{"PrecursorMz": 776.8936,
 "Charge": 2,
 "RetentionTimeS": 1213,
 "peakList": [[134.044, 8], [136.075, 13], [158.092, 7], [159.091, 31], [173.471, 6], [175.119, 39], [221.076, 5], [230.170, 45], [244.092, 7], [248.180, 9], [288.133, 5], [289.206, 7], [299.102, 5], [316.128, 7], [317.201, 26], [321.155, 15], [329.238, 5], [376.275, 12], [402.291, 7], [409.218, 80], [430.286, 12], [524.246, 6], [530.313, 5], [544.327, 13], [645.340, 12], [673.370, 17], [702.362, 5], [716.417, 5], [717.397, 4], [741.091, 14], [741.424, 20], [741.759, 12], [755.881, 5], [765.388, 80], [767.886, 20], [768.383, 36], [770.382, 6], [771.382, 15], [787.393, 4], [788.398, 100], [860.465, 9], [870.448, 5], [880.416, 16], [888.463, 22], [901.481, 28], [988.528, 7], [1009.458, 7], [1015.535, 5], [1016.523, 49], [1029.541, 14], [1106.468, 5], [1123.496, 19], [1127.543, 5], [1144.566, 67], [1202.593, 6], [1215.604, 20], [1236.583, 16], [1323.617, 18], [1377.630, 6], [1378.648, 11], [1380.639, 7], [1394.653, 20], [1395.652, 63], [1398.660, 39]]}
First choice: [TMT6plex]-SLNEDLQDAYR
Confidence in the match: secure
Also possible: n/a
Mods: a TMT 6/10/11-plex tag on the N-terminus | Calculated mass: 1551.7732 Da | Matched intensity: 61% | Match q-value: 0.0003 | Protein: BSD domain-containing protein (CTHT_0041350, G0SA84) | Residues: 44-54 | Species: Chaetomium thermophilum | Residues whose order the peaks leave open: none
Fragment assignments: 136.075 (immonium Y); 158.092 (y1-NH3); 175.119 (y1); 230.170 (cleaved tag); 244.092 (internal NE); 289.206 (a1); 317.201 (b1); 321.155 (y2-NH3); 402.291 (a2); 409.218 (y3); 430.286 (b2); 524.246 (y4); 544.327 (b3); 673.370 (b4); 765.388 (y6); 767.886 (parent-H2O^2); 768.383 (parent-NH3^2); 770.382 (b5-H2O); 788.398 (b5); 880.416 (y7); 901.481 (b6); 1009.458 (y8); 1029.541 (b7); 1106.468 (y9-NH3); 1123.496 (y9); 1127.543 (b8-NH3); 1144.566 (b8); 1215.604 (b9); 1236.583 (y10)

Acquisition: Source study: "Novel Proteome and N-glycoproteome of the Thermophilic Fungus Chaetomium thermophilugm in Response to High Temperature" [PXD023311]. The sample originates from Thermochaetoides thermophila. The sample: strain: CGMCC 3.17990; material: mycelium; medium: CCM medium; time: 3 days growth; temperature: 30, 50 and 55 °C mixed in one TMT set; fraction: 4. The digesting enzyme was trypsin. The instrument was Q Exactive Plus, and the fragmentation method was HCD.